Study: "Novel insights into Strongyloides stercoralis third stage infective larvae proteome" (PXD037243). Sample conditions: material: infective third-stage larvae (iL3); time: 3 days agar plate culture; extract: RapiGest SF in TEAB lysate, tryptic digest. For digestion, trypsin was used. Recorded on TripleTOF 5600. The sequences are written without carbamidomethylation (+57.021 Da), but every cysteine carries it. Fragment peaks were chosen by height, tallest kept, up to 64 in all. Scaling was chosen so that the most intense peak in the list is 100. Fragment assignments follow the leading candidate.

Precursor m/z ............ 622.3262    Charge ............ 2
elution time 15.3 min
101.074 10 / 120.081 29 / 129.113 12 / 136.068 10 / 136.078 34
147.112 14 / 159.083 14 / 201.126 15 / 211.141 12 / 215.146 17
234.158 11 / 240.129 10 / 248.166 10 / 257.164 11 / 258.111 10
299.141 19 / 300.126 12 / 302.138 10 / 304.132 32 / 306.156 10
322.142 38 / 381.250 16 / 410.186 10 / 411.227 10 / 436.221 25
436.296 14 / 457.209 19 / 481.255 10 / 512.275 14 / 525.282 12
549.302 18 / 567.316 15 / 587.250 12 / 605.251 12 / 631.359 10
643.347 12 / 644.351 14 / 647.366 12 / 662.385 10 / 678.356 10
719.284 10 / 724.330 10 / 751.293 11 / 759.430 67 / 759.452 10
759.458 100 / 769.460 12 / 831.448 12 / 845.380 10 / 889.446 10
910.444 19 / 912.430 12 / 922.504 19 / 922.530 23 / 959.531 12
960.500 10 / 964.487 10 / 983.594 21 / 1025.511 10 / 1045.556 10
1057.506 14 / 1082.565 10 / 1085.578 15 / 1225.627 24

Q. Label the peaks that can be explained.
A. y1 = 147.112, y4 = 436.221, y5 = 549.302, y6 = 662.385, y7 = 759.452, y8 = 922.504, y9 = 1085.578, b3 = 322.142, b3-H2O = 304.132, PLLG internal = 381.250, imm Y = 136.078

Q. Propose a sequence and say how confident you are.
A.
1. GTYYPLLGMTK, probability 0.99

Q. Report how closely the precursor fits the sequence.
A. The error is +4.8 ppm, given a calculated m/z of 622.3232.

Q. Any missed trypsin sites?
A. No.

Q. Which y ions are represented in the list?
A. y1, y4, y5, y6, y7, y8 and y9.